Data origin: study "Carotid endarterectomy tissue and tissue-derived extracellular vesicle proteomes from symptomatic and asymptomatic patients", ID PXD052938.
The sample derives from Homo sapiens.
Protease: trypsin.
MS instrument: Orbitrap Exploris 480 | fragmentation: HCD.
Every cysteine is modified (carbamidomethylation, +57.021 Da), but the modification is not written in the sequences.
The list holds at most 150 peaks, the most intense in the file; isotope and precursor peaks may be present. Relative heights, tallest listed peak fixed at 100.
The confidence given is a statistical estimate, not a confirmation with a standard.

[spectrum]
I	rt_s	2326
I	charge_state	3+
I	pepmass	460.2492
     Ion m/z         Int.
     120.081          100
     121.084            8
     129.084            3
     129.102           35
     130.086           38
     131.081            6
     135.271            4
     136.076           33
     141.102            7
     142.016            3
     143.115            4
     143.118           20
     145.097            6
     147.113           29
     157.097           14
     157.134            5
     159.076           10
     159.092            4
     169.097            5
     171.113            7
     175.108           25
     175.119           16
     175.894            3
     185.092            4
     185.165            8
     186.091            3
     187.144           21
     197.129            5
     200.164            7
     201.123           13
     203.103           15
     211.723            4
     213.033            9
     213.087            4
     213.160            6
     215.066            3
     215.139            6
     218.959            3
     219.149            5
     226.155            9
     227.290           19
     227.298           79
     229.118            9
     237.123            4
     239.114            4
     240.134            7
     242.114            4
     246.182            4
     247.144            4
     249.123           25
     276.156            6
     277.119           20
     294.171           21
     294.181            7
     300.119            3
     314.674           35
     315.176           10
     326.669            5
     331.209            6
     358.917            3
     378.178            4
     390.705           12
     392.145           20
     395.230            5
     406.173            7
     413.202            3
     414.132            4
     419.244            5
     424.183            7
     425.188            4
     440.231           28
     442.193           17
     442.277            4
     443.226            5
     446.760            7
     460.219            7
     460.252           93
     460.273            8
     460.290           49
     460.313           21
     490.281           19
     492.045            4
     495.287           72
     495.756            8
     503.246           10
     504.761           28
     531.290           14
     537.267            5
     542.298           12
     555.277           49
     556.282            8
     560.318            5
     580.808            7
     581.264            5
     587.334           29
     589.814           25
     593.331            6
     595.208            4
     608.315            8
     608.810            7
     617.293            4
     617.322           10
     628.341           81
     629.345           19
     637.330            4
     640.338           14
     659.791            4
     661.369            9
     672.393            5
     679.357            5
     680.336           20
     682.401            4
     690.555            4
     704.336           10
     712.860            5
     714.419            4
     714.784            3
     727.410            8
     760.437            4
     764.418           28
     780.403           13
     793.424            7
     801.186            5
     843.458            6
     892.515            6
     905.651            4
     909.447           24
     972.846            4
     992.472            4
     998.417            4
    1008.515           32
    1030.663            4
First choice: PAASDLPVPAEGVR
Probability correct: 99%
Explained intensity: 22%; Bond coverage: 9 of 13; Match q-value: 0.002; From protein: Caldesmon (CALD1, Q05682); Position in protein: 697-710
Annotated peaks: 460.252 parent^3+, 628.341 y_6, 555.277 b_6, 314.674 y_6^2+, 629.345 y_6 13C, 442.193 b_5, 175.119 y_1, 531.290 y_5, 315.176 y_6^2+ 13C, 727.410 y_7, 556.282 b_6 13C, 141.102 a_2, 424.183 b_5-H2O, 240.134 b_3, 331.209 y_3, 169.097 b_2, 537.267 b_6-H2O, 443.226 y_4-NH3, 425.188 b_5-H2O 13C, 129.084 y_2-NH3^2+